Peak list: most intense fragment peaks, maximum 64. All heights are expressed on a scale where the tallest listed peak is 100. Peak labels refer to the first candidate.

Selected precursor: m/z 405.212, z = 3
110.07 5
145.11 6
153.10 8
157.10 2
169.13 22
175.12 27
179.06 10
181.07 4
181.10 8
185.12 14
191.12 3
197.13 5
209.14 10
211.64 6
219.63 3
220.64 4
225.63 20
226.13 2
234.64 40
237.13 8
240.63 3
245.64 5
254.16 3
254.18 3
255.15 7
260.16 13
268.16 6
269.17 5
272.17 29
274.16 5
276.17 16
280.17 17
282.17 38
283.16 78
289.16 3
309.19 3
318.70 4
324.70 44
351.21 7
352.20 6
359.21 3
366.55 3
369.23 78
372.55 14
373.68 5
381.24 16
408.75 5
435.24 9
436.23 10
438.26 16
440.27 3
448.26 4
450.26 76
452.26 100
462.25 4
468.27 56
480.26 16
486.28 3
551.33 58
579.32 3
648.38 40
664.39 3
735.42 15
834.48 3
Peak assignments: 452.26 is y4-H3PO4+ | 369.23 is y3+ | 283.16 is b4++ | 450.26 is b3-H2O+ | 551.33 is y5-H3PO4+ | 468.27 is b3+ | 324.70 is y6-H3PO4++ | 234.64 is b3++ | 648.38 is y6-H3PO4+ | 282.17 is b1+ | 272.17 is y2+ | 175.12 is y1+ | 169.13 is int. PV-CO | 225.63 is b3-H2O++ | 381.24 is b2+ | 276.17 is y5-H3PO4++ | 735.42 is y7-H3PO4+ | 185.12 is y3++ | 372.55 is p-H3PO4+++ | 255.15 is y2-NH3+ | 351.21 is y3-H2O+ | 352.20 is y3-NH3+ | 145.11 is whole tag | 197.13 is int. PV | 373.68 is y6++ | 274.16 is b4-H2O++ | 110.07 is H immonium | 440.27 is a3+ | 191.12 is b2++ | 664.39 is b5+ | 834.48 is y8-H3PO4+ | 254.16 is y2-H2O+ | 226.13 is b3-H2O++ isotope
Match: [iTRAQ4plex]-HVSPVT[Phospho]PPR
Estimated confidence: 99%
Modified residues: an iTRAQ 4-plex tag on the N-terminus and phosphorylation on T6 | Formula: C48[13C]3H85N15[15N]O16P | Share of listed intensity explained: 81% | Order not shown by the fragments: none

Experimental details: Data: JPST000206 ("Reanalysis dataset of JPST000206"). Origin (species): Homo sapiens. Cleaved with trypsin. Mass spectrometer used: LTQ Orbitrap Velos.